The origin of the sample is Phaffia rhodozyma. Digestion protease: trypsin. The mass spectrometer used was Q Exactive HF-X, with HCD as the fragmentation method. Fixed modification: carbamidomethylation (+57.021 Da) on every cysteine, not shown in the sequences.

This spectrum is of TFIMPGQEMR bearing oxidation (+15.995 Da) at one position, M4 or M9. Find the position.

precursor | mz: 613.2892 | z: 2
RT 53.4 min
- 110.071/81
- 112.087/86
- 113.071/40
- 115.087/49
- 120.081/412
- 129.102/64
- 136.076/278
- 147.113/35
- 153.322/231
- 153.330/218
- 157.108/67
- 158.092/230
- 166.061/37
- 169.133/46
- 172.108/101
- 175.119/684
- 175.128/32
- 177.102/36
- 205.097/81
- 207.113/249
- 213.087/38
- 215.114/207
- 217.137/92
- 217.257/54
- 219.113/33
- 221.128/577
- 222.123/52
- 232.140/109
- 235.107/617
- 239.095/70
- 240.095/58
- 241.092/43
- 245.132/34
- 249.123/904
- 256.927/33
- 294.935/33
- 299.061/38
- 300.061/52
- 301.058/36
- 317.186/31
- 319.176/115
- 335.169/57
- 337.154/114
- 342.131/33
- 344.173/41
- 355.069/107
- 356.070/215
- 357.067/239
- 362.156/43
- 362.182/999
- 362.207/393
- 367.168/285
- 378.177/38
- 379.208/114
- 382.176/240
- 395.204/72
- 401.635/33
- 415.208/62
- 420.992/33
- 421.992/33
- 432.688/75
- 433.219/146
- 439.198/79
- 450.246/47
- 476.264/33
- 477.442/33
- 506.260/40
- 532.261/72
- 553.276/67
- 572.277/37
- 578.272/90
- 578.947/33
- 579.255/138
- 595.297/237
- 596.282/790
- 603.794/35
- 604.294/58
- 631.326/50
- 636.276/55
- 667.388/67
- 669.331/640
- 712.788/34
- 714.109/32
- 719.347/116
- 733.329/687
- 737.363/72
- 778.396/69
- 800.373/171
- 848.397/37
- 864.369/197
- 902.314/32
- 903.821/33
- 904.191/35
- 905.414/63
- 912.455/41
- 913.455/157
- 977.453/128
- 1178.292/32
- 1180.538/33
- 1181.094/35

The peptide is TFIMPGQEM[Oxidation]R, with the modification on M9. A modification at M9 accounts for y6++ at 367.168, y4 at 579.255 and y6 at 733.329, whereas one at M4 does not.

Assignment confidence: 99%
Identified fragments: {"y1": 175.119, "y4": 579.255, "y5": 636.276, "y6": 733.329, "y6++": 367.168, "y7": 864.369, "y7++": 432.688, "y8": 977.453, "b2": 249.123, "b3": 362.207, "y1-H2O": 157.108, "y1-NH3": 158.092, "y5-CH4SO": 572.277, "y6-CH4SO": 669.331, "y6-CH4SO++": 335.169, "y7-CH4SO": 800.373, "y8-CH4SO": 913.455, "a2": 221.128, "imm. R-NH3": 112.087, "imm. F": 120.081}